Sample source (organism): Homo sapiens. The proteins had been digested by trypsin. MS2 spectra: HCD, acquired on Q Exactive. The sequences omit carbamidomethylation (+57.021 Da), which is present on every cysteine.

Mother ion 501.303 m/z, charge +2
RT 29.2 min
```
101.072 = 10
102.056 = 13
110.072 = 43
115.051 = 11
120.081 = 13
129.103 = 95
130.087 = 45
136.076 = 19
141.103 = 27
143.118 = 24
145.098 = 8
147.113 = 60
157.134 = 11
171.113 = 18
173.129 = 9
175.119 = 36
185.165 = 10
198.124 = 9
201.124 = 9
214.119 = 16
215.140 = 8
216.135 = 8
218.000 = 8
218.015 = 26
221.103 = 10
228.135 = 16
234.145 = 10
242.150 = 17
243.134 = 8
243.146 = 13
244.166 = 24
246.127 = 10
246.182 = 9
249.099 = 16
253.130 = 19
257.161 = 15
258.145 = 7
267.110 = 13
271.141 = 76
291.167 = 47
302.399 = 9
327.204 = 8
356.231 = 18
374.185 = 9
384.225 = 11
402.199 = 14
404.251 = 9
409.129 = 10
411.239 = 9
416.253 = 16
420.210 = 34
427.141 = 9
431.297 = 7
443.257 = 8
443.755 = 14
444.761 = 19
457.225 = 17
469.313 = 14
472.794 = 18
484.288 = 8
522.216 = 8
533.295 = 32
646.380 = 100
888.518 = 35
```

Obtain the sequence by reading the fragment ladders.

The neutral mass calculated from the precursor m/z 501.303 and charge 2+ is 1000.591 Da.

y ions read from the C-terminal end; the starting point is water plus a proton (19.018):
y1 147.113: +128.095 = K
y2 234.145: +87.032 = S
y3 291.167: +57.022 = G
y4 420.210: +129.043 = E
y5 533.295: +113.085 = L/I
y6 646.380: +113.085 = L/I
y? 888.518: +242.138 = a gap that fits E + L/I, or K + N (order open)
Gap from the last y ion to MH+: 113.08 = L/I

Take a proton (1.007) as the start and read the b series from the N-terminus:
b? 356.231: +355.224 = residues left unassigned
b? 469.313: +113.082 = L/I

Partial sequence: L(242.138 Da)LLEGSK. Mass does not tell L from I, so L stands for either.

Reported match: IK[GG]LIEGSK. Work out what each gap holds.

Gap 242.138 -> K[GG] (242.138)
Its calculated mass is 1000.592 Da, and the precursor gives 1000.591.

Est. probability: 0.99
Annotation: 147.113 y1, 234.145 y2, 291.167 y3, 420.210 y4, 533.295 y5, 646.380 y6, 888.518 y7, 444.761 y7++, 356.231 b2, 469.313 b3, 129.103 y1-H2O, 130.087 y1-NH3, 216.135 y2-H2O, 402.199 y4-H2O, 258.145 y5-H2O++, 102.056 imm E